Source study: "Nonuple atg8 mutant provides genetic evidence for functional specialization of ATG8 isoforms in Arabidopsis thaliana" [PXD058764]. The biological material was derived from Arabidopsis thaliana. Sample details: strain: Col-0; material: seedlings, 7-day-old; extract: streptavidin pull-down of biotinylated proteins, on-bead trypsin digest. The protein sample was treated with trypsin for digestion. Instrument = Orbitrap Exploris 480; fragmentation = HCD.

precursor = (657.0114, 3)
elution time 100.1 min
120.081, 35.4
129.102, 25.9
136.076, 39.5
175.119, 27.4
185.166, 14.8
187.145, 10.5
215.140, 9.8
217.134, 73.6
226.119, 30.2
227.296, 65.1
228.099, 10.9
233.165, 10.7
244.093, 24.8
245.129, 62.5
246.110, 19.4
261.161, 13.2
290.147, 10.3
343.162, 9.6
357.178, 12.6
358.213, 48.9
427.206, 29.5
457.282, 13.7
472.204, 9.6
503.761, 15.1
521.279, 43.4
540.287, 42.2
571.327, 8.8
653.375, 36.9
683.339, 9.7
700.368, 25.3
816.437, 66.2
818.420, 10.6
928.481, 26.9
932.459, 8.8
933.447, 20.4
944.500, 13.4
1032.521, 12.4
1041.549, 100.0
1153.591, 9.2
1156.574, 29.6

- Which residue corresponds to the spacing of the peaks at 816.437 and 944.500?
  gap=128.063; residue=glutamine (Q); residue mass=128.059

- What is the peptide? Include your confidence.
  PFLVNELDPQYLLHDR (prob. 0.99)

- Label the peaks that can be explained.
  120.081 [imm F]; 136.076 [imm Y]; 175.119 [y1]; 217.134 [a2]; 226.119 [int PQ]; 233.165 [int FL-CO]; 244.093 [int NE]; 245.129 [b2]; 261.161 [int FL]; 290.147 [y2]; 343.162 [int VNE]; 357.178 [int NEL]; 358.213 [b3]; 427.206 [y3]; 457.282 [b4]; 472.204 [int NELD]; 521.279 [y8²⁺]; 540.287 [y4]; 571.327 [b5]; 653.375 [y5]; 683.339 [b6-NH3]; 700.368 [b6]; 816.437 [y6]; 928.481 [b8]; 944.500 [y7]; 1041.549 [y8]; 1153.591 [b10]; 1156.574 [y9]